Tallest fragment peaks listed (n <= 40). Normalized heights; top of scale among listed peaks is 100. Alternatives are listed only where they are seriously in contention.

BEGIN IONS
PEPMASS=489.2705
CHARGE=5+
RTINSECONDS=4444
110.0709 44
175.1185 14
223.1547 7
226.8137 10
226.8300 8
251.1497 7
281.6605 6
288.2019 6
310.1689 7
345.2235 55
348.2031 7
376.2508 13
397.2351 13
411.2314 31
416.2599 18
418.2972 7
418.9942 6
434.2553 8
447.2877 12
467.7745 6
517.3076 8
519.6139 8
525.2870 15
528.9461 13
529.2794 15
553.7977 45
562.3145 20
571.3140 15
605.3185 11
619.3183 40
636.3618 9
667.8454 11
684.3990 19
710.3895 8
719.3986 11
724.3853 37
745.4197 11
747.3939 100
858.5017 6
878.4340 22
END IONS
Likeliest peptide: (+304.21)-EHIHIDGMPLHIIDTAGLR
Confidence in the match: very strong
Modifications: a TMTpro tag on the N-terminus | Formula: C102[13C]7H177N29[15N]2O30S | Theoretical neutral mass: 2441.3174 Da | Bonds covered: 17 of 18 | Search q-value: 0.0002 | Precursor neutral mass: 2441.316 Da | Order not fixed by the main ion series: I13-D14
Fragment annotation:
  110.0709 Imm-H
  175.1185 y1
  223.1547 int(HI-CO)
  251.1497 int(HI)
  288.2019 y2
  345.2235 y3
  348.2031 int(PLH)
  411.2314 b4²⁺
  416.2599 y4
  434.2553 b1
  467.7745 b5²⁺
  517.3076 y5
  525.2870 b6²⁺
  528.9461 b11³⁺
  529.2794 b11³⁺ M+1
  553.7977 b7²⁺
  571.3140 b2
  619.3183 b8²⁺
  667.8454 b9²⁺
  684.3990 b3
  724.3853 b10²⁺
  745.4197 y7
  858.5017 y8

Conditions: Proteolysis: trypsin. The peptides were measured on Orbitrap Fusion Lumos.